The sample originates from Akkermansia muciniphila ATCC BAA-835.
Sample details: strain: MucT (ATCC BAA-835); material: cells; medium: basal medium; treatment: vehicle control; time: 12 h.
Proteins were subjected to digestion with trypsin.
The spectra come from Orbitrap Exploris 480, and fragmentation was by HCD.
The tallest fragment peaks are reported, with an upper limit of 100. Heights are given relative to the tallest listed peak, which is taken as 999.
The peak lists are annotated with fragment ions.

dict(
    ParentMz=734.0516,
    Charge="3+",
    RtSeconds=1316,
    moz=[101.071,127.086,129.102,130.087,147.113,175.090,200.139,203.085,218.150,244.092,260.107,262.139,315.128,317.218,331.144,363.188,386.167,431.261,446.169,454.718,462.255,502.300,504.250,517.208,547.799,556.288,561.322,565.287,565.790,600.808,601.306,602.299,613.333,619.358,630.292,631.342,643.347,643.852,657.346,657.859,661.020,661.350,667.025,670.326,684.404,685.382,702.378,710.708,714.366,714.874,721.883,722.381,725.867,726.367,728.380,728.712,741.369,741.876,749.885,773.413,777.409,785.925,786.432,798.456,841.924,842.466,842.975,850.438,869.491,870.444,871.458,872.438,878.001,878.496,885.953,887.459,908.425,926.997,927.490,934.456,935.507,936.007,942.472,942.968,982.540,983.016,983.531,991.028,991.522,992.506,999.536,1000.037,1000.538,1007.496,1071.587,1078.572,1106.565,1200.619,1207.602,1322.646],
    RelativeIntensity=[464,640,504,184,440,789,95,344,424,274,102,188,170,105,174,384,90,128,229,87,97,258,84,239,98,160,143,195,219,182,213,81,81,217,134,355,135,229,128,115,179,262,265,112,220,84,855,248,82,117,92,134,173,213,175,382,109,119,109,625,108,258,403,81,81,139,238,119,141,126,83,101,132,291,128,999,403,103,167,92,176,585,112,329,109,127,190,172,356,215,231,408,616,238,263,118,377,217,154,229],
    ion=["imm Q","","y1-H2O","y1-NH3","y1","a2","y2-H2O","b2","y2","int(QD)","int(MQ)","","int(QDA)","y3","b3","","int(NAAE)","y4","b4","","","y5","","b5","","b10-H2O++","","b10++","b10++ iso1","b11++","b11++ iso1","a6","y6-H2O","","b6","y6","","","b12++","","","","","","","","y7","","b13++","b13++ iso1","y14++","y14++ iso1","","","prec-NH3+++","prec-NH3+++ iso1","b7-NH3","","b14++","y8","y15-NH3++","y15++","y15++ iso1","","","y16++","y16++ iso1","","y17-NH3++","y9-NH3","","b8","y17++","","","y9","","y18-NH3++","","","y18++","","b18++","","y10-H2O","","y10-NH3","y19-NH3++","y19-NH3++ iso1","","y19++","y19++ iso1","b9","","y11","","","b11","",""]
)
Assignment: AMQDALKNKEALNAAEANVAK
Certainty: 99%
Formula: C92H158N28O32S
Precursor error: +0.5 ppm
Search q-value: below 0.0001
Protein's organism: Akkermansia muciniphila
Neutral mass: 2199.133 Da
Probably co-isolated: RFPGYATDVVTDK (2+), giving y2 262.139, y3 363.188, y4 462.255, y5 561.322, b8 908.425, b9 1007.496, b10 1106.565, b12 1322.646